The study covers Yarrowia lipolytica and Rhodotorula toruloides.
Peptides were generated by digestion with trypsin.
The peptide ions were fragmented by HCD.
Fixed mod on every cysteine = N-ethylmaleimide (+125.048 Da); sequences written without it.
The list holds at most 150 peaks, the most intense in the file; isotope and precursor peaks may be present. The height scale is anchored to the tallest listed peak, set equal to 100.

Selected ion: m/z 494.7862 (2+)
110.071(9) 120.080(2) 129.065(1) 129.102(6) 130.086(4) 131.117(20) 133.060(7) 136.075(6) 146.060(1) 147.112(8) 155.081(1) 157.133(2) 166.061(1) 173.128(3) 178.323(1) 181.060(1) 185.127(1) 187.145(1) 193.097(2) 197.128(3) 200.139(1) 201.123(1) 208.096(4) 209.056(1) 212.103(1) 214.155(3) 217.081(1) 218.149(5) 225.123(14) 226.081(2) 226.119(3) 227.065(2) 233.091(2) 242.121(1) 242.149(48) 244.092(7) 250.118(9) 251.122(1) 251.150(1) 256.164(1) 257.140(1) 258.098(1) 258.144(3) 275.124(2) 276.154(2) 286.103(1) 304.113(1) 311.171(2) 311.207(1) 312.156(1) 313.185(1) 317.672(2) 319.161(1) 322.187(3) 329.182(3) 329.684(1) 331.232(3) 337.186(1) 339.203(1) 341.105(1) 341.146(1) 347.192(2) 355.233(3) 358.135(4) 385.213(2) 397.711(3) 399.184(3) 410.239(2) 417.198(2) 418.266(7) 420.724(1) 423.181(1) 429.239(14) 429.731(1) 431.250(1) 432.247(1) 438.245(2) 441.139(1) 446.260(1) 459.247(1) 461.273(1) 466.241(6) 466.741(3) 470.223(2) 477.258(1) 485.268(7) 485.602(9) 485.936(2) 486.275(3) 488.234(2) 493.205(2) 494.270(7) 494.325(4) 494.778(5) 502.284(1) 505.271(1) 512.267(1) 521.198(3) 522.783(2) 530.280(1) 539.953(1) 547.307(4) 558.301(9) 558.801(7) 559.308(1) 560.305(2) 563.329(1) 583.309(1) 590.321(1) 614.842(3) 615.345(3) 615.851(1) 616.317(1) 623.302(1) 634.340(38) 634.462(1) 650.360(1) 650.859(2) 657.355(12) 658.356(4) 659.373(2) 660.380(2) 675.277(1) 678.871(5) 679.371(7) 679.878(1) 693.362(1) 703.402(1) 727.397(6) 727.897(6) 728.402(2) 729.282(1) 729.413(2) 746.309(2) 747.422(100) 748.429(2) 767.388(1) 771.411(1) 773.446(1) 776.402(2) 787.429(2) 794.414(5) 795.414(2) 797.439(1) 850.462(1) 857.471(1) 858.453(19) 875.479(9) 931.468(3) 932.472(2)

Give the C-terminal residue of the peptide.
Lysine (K).

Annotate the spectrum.
147.112 (y1 +K) | 218.149 (y2 +A) | 331.232 (y3 +L) | 418.266 (y4 +S) | 547.307 (y5 +E) | 634.340 (y6 +S) | 317.672 (y6^2) | 747.422 (y7 +I) | 875.479 (y8 +Q) | 438.245 (y8^2) | 242.149 (b2 +LQ) | 355.233 (b3 +I) | 129.102 (y1-H2O) | 130.086 (y1-NH3) | 200.139 (y2-H2O) | 201.123 (y2-NH3) | 530.280 (y5-NH3) | 857.471 (y8-H2O) | 858.453 (y8-NH3) | 429.239 (y8-H2O^2) | 429.731 (y8-NH3^2) | 225.123 (b2-NH3) | 214.155 (a2) | 157.133 (internal-LA-CO) | 185.127 (internal-LA) | 217.081 (internal-SE) | 286.103 (internal-SES-H2O) | 304.113 (internal-SES) | 311.171 (internal-QIS-H2O) | 329.182 (internal-QIS) | 417.198 (internal-ISES) | 748.429 (y7 13C)

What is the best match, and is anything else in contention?
- LQISESLAK: 99%
Likely co-fragmented peptide: DQNYPGAIAIHHPNVAEK [z=4] - 244.092 (b2) | 276.154 (y2) | 347.192 (y3) | 358.135 (b3) | 446.260 (y4) | 521.198 (b4) | 560.305 (y5) | 657.355 (y6) | 746.309 (b7) | 794.414 (y7) | 931.468 (y8)